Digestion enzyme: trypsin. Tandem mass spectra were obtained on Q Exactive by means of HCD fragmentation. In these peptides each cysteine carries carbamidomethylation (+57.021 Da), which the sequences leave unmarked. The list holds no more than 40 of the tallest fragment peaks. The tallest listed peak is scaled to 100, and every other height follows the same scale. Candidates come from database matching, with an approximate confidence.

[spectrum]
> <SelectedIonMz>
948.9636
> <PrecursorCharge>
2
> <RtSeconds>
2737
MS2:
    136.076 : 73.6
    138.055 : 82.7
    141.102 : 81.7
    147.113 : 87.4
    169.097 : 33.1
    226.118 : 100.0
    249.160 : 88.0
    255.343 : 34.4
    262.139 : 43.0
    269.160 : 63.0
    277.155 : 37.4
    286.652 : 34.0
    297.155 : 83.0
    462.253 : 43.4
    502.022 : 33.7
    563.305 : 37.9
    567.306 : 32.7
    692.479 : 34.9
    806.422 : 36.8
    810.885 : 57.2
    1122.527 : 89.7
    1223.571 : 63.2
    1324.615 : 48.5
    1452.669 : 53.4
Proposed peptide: LYPAGATTNSDSGVTSIDK - almost certain
Mods: none
Formula: C80H129N21O32
Calculated mass: 1895.9113 Da
Error: +0.7 ppm
Intensity explained: 77%
Cleavages seen: 10 of 18
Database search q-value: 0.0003
Order not fixed by the main ion series: L1-Y2, P3-A4, G5-A6, N9-D11, S12-V14, S16-I17
Annotation: immonium Y at 136.076, internal-PA-CO at 141.102, y1 at 147.113, internal-PA at 169.097, internal-PAG at 226.118, a2 at 249.160, y2 at 262.139, b2 at 277.155, internal-PAGA at 297.155, y4 at 462.253, y5 at 563.305, y8 at 806.422, y17++ at 810.885, y11 at 1122.527, y12 at 1223.571, y13 at 1324.615, y15 at 1452.669